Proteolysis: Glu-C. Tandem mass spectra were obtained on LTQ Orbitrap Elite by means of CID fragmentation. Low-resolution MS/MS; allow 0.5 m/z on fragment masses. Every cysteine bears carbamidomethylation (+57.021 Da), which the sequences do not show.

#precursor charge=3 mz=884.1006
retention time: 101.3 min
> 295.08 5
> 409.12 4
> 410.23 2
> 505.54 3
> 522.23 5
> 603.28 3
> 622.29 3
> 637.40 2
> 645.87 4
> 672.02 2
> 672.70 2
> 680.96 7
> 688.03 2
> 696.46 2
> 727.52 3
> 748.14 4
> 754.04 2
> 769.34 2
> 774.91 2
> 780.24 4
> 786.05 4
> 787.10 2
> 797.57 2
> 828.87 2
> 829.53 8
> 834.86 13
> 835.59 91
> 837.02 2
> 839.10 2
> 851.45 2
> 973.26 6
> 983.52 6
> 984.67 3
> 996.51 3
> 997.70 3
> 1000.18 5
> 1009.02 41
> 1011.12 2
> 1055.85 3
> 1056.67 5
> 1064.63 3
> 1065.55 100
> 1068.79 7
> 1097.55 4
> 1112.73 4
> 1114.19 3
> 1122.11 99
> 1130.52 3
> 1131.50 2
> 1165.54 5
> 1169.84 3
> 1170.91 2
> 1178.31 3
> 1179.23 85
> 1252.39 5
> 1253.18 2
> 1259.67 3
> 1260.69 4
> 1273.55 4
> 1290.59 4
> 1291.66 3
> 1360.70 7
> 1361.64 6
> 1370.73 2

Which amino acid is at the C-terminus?
It is glutamate (E).

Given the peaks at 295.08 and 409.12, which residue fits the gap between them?
The match is asparagine (N): gap 114.04, residue mass 114.04.

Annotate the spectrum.
295.08 (y2 +FE); 409.12 (y3 +N); 522.23 (y4 +L); 1064.63 (y9); 1290.59 (y11 +PE); 645.87 (y11++); 696.46 (y12++ +T); 834.86 (y14++ +FE); 727.52 (b7); 983.52 (b10 +AGQ); 1130.52 (b11 +F); 1259.67 (b12 +E); 1360.70 (b13 +T); 680.96 (b13++); 1273.55 (y11-NH3); 984.67 (b10 isotope); 1131.50 (b11 isotope); 1291.66 (y11 isotope); 1361.64 (b13 isotope)

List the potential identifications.
KLALGEDAGQFETPEDKDALLNFE
Conf.: 0.99

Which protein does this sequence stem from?
Clathrin light chain (clc1, Q9USP6), residues 33 to 56.